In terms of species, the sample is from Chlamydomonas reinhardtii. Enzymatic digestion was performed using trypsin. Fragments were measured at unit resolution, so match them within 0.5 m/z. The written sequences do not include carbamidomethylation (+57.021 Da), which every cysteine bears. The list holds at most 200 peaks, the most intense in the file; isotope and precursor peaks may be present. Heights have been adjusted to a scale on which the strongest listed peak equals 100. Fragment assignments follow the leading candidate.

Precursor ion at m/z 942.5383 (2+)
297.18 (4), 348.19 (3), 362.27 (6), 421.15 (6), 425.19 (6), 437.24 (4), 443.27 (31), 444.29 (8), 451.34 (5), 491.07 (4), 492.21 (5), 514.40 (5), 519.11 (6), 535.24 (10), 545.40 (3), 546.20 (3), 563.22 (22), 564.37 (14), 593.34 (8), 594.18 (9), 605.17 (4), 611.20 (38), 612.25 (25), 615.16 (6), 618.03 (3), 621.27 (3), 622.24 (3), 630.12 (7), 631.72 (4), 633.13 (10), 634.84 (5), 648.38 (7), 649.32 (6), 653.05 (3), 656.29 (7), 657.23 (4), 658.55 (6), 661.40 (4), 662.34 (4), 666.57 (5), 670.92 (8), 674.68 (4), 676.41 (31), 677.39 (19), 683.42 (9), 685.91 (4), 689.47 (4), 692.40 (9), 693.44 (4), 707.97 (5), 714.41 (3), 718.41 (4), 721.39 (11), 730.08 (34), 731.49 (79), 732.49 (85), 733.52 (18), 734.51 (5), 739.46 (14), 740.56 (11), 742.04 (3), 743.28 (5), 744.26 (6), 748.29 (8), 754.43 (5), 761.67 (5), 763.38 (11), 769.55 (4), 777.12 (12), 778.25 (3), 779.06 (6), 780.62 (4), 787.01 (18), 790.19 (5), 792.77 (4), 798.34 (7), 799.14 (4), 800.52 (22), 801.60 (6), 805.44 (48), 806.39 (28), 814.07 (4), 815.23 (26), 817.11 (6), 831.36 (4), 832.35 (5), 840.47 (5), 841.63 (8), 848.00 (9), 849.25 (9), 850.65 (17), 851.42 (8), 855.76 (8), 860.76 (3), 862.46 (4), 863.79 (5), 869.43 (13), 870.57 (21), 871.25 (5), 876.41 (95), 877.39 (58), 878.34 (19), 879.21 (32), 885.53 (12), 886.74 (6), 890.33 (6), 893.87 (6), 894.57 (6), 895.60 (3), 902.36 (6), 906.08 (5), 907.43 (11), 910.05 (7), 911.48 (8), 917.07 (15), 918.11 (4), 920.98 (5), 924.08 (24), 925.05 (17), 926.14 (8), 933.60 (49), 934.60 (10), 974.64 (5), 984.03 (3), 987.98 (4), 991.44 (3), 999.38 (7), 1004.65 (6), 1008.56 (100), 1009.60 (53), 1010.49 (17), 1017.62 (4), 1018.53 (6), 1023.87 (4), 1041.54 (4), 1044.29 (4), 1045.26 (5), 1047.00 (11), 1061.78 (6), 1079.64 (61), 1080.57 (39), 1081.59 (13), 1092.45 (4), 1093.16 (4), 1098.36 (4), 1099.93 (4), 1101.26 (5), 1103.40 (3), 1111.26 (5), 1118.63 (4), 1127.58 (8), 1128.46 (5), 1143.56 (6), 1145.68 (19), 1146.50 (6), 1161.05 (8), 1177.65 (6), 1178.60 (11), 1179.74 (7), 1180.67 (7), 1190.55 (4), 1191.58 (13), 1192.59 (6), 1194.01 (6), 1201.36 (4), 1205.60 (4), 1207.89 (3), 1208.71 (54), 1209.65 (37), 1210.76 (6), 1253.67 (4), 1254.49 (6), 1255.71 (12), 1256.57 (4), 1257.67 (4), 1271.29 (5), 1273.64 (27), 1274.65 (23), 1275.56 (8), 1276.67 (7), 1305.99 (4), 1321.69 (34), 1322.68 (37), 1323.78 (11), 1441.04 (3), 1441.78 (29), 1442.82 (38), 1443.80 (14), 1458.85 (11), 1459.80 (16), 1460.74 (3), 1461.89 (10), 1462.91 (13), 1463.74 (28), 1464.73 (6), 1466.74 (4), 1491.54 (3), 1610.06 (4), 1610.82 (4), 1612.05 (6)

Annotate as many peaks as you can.
y(4) 443.27, y(6) +PA 611.20, y(7) +K 739.46, y(8) +T 840.47, y(9) +A 911.48, y(10) +P 1008.56, y(11) +A 1079.64, y(12) +E 1208.71, y(13) +L 1321.69, y(14) +H 1458.85, y(14)++ 730.08, y(16)++ +GL 815.23, y(17)++ +A 850.65, b(6) 563.22, b(7) +L 676.41, b(8) +E 805.44, b(9) +A 876.41, b(12) +PAT 1145.68, b(13) +K 1273.64, b(15) +PA 1441.78, b(18)++ +PAQ 869.43, y(4)-H2O 425.19, y(6)-H2O 593.34, y(12)-NH3 1191.58, b(12)-H2O 1127.58, b(13)-H2O 1255.71, a(6) 535.24, a(7) 648.38, y(7)-H2O or b(15)++ 721.39, prec-H2O++ 933.60, y(4) iso1 444.29, b(8) iso1 806.39, b(9) iso1 877.39, y(10) iso1 1009.60, y(11) iso1 1080.57, b(12)-H2O iso1 1128.46, b(12) iso1 1146.50, y(12)-NH3 iso1 1192.59, y(12) iso1 1209.65, b(13)-H2O iso1 1256.57, b(13) iso1 1274.65

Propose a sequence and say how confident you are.
LAAGLHLEAPATKPAPAQK, 0.99

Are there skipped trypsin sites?
No site was missed.